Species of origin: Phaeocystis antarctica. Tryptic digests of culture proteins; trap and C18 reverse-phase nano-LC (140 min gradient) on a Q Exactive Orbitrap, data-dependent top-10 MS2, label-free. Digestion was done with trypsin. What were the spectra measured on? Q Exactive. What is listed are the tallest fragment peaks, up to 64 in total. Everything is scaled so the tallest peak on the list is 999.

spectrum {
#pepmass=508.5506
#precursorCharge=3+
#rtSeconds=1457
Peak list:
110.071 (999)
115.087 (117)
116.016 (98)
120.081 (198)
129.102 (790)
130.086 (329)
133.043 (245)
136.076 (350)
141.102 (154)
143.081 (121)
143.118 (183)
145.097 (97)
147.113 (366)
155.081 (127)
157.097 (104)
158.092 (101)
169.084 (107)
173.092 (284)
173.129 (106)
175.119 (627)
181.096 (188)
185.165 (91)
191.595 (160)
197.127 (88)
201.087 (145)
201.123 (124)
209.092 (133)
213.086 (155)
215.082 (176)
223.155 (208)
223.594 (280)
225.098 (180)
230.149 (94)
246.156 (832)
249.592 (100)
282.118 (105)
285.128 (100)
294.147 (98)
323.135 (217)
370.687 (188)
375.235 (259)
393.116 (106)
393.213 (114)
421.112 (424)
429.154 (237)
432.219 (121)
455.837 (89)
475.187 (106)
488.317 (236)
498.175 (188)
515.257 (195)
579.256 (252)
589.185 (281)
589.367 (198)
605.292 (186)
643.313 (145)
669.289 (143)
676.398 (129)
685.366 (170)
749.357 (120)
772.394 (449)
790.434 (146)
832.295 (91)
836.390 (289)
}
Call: HSGM(+15.99)C(+57.02)VSGLM(+15.99)ADAR
P(correct): 99%
Mods: oxidation on M4, carbamidomethylation on C5 and oxidation on M10
Chemical formula: C58H98N20O22S3
Backbone bonds with an ion: 12 of 13
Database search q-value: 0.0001
Protein's organism: Phaeocystis antarctica
Precursor neutral mass: 1522.630 Da
Order not fixed by the main ion series: H1-S2
Fragment assignments: 110.071 = imm H | 133.043 = imm C(cam) | 158.092 = y1-NH3 | 175.119 = y1 | 181.096 = y3^2+ | 215.082 = b4^2+ | 225.098 = b2 | 246.156 = y2 | 282.118 = b3 | 429.154 = b4 | 432.219 = y4 | 515.257 = y5-CH4SO | 579.256 = y5 | 589.185 = b5 | 685.366 = y7-CH4SO | 749.357 = y7 | 772.394 = y8-CH4SO | 832.295 = b8 | 836.390 = y8